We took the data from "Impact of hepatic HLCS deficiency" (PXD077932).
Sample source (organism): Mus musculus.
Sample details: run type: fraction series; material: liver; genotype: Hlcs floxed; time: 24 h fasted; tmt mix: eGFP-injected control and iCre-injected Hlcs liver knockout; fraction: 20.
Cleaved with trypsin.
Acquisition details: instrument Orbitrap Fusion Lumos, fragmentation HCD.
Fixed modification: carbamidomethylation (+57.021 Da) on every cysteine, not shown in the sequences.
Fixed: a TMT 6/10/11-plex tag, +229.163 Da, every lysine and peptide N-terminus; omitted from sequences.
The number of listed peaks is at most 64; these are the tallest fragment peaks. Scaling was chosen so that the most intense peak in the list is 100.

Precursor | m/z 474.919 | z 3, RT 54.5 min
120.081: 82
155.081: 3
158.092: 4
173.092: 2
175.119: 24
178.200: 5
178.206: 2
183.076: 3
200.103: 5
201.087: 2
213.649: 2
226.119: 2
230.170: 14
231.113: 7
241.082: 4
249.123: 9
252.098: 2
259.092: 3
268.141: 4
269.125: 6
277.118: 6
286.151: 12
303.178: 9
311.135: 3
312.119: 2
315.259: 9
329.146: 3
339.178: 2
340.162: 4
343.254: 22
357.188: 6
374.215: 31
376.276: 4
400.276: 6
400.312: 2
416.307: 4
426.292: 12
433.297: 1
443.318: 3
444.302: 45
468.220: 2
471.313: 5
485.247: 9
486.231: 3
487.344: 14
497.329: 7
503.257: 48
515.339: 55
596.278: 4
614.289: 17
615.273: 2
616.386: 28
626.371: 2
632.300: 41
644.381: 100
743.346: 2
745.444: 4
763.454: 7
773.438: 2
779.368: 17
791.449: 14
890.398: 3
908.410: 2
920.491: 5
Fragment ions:
- F immonium, 120.081
- int TA-18, 155.081
- y1-17, 158.092
- int TA, 173.092
- y1, 175.119
- int AE-18, 183.076
- int AQ, 200.103
- int AE, 201.087
- whole tag, 230.170
- int EE-18, 241.082
- int EF-28, 249.123
- int EE, 259.092
- int EF, 277.118
- y2-17, 286.151
- y2, 303.178
- int EAQ-18, 311.135
- a1, 315.259
- int EAQ, 329.146
- b1, 343.254
- y3-17, 357.188
- y3, 374.215
- a2, 416.307
- b2-18, 426.292
- b2, 444.302
- y4-18, 485.247
- y4-17, 486.231
- a3, 487.344
- b3-18, 497.329
- y4, 503.257
- b3, 515.339
- y5-18, 614.289
- y5-17, 615.273
- a4, 616.386
- b4-18, 626.371
- y5, 632.300
- b4, 644.381
- a5, 763.454
- b5-18, 773.438
- y6, 779.368
- b5, 791.449
- y7-18, 890.398
- y7, 908.410
- b6, 920.491
Leading candidate: LTAEFEEAQR (confidence 99%)
Mods: only the fixed ones
Explained intensity: 91%
Backbone bonds with an ion: 9 of 9
Protein: Ribosome-binding protein 1 (Rrbp1, Q99PL5)
Protein's organism: Mus musculus